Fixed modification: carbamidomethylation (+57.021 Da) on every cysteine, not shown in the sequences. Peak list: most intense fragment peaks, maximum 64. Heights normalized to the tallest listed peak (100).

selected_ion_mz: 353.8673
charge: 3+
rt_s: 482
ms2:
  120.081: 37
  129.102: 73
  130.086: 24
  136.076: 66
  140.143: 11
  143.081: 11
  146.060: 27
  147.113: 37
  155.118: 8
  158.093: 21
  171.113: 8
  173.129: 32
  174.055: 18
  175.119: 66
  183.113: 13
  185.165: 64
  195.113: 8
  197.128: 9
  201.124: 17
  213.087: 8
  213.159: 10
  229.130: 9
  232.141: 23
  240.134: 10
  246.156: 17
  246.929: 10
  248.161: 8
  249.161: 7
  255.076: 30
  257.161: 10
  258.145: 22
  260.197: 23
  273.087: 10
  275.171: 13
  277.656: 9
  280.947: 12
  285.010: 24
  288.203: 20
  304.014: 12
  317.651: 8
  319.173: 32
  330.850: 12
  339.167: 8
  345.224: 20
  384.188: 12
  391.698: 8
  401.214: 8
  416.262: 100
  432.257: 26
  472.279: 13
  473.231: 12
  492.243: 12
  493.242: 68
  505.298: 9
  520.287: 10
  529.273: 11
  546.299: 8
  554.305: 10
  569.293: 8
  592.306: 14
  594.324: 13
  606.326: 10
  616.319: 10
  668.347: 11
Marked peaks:
m/z 175.119: y1 +R
m/z 232.141: y2 +G
m/z 319.173: y3 +S
m/z 432.257: y4 +L
m/z 546.299: y5 +N
m/z 401.214: b4
m/z 158.093: y1-17
m/z 529.273: y5-17
m/z 384.188: b4-17
Candidate: KSGQLNLSGR
Estimated confidence: secure, 99%
Modified residues: none; Theoretical neutral mass: 1058.5833 Da; Bonds covered: 6 of 9; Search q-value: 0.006; Taxon: Homo sapiens

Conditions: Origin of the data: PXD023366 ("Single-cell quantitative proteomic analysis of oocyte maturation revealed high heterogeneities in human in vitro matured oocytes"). The sample originates from Homo sapiens. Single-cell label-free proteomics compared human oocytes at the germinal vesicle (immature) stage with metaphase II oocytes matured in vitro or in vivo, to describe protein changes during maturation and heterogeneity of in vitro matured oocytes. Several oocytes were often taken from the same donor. Single oocytes lysed in RapiGest, reduced with DTT, alkylated with iodoacetamide, digested with trypsin, desalted on StageTips; label-free LC-MS/MS on a Q Exactive HF. Experimental condition: material: oocyte (single cell); time: germinal vesicle stage; treatment: none (immature). Proteins were proteolysed with trypsin. Instrument used: Q Exactive HF. Fragmentation used: HCD.